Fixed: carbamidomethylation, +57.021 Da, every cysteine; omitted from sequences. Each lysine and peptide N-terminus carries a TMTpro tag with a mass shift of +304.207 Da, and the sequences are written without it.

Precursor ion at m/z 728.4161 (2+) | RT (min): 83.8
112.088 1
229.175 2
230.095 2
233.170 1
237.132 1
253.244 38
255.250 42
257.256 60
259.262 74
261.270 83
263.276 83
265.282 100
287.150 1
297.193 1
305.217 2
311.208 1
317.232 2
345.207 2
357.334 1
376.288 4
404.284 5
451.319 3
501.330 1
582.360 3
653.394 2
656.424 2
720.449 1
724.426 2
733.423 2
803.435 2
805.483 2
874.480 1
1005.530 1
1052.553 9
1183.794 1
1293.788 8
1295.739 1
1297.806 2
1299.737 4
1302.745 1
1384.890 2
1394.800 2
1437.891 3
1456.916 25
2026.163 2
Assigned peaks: 1052.553 is y7; 404.284 is b1; 376.288 is a1; 582.360 is y2; 451.319 is y1; 803.435 is b5; 724.426 is y4; 653.394 is y3; 1005.530 is b7; 874.480 is b6; 501.330 is b2
Interpretation: VPCAAAMK [very likely]
Elemental formula: C51[13C]14H112N12[15N]4O16S2 | Calculated mass: 1454.8235 Da | Error: -4.0 ppm | Explained intensity: 6% | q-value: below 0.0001 | Measured neutral mass: 1454.818 Da

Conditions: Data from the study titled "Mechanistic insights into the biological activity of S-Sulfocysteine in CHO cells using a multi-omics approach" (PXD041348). This one is from Cricetulus griseus. Sample details: run type: fraction series; strain: CHO-K1 GS; material: cells; extract: tryptic peptides, high pH reversed-phase fraction; fraction: fraction 4. Proteins were digested with trypsin. Run on timsTOF Pro.